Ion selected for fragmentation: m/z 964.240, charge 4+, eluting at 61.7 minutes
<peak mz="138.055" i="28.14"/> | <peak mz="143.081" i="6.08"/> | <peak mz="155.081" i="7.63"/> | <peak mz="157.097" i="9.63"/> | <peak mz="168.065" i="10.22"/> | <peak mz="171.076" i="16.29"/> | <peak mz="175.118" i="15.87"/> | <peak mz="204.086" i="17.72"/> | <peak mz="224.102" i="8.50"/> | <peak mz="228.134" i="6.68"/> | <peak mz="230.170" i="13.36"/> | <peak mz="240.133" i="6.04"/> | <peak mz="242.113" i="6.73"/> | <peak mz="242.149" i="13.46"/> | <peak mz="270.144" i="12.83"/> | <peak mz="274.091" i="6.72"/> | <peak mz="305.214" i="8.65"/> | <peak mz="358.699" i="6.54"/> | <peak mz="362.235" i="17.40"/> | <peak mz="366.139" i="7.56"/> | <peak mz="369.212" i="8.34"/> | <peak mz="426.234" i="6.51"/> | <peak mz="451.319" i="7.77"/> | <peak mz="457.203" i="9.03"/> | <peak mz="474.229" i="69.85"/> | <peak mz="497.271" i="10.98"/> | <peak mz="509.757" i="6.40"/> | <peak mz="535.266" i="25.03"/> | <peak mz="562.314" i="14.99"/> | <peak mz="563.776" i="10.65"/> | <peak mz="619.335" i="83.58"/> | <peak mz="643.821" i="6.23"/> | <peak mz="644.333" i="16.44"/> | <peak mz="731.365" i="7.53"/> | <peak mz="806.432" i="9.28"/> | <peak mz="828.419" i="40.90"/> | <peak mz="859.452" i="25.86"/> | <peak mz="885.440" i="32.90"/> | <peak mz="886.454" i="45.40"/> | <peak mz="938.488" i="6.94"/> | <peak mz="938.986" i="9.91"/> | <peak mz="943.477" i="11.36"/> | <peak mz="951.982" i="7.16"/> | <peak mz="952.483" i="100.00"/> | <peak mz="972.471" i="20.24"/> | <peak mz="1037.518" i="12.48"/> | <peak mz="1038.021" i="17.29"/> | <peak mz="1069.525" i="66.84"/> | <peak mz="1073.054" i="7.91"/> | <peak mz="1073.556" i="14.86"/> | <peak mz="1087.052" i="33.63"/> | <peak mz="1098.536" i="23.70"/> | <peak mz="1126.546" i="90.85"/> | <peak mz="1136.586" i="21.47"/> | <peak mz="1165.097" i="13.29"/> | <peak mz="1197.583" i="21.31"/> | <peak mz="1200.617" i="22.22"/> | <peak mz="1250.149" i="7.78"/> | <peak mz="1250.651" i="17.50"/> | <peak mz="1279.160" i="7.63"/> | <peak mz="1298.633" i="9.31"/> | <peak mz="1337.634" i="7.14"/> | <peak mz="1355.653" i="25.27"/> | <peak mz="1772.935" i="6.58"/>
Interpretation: [TMTpro]-GP[Oxidation]SGPP[Oxidation]GP[Oxidation]DGNK[TMTpro]GEP[Oxidation]GVVGAVGTAGPSGPSGLP[Oxidation]GER
Posterior probability: 70%
Measured neutral mass: 3852.931 Da
Identified fragments:
  175.118 y1
  474.229 y4
  644.333 y6
  731.365 y7
  828.419 y8
  885.440 y9
  972.471 y10
  1069.525 y11
  535.266 y11^2
  1126.546 y12
  563.776 y12^2
  1197.583 y13
  1298.633 y14
  1355.653 y15
  362.235 b1
  562.314 b3
  619.335 b4
  886.454 b7
  859.452 b12^2
  952.483 b14^2
  1037.518 b16^2
  1087.052 b17^2
  1136.586 b18^2
  1165.097 b19^2
  1200.617 b20^2
  1250.149 b21^2
  457.203 y4-NH3
  1337.634 y15-H2O
  943.477 b14-H2O^2
  143.081 internal P[Oxidation]G-CO
  155.081 internal GP
  157.097 internal GV
  171.076 internal P[Oxidation]G
  224.102 internal SGP-H2O
  228.134 internal VGA
  242.113 internal SGP
  270.144 internal P[Oxidation]GV
  369.212 internal P[Oxidation]GVV
  426.234 internal P[Oxidation]GVVG
  497.271 internal P[Oxidation]GVVGA
  305.214 whole tag
  1038.021 b16^2 iso1
  1250.651 b21^2 iso1

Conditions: This sample is of Homo sapiens origin. Protein cleavage by trypsin. The fragmentation method was HCD, and the measurements were made on Orbitrap Exploris 480.